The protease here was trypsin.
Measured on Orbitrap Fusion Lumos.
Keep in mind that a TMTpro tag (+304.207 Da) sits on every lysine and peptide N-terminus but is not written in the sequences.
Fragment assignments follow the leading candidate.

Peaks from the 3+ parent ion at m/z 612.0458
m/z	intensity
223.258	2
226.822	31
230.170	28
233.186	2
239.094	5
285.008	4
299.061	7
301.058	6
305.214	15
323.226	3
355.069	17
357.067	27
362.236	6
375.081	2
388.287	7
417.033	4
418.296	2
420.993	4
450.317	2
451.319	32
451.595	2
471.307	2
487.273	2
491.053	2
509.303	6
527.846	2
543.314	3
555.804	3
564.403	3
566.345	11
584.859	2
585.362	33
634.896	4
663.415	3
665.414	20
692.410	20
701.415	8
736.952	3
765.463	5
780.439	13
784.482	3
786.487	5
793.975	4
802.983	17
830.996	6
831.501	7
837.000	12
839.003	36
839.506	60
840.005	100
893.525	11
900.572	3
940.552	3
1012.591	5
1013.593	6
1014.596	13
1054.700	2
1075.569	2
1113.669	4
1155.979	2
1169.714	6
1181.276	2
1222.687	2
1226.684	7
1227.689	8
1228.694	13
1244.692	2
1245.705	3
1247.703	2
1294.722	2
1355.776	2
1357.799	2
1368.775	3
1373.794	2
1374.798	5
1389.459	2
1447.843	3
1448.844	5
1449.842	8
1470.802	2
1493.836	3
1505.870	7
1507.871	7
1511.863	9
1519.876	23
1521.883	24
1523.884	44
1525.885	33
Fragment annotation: {"y1 +K": 451.319, "y2 +D": 566.345, "y3 +V": 665.414, "y4 +D": 780.439, "y5 +L": 893.525, "y6++ +K": 663.415, "y7++ +F": 736.952, "b1 +G": 362.236, "b2 +F": 509.303, "b3++ +K": 471.307, "b4++ +L": 527.846, "b5 +D": 1169.714, "b5++": 585.362, "b6++ +V": 634.896, "b7++ +D": 692.410, "intact tag": 305.214}
Match: GFKLDVDK
Confidence: 0.99
PTMs: only the fixed ones
Calculated monoisotopic mass: 1833.1182 Da
Precursor error: -1.4 ppm
Share of listed intensity explained: 21%
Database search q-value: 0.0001
Residues the ladder does not order: none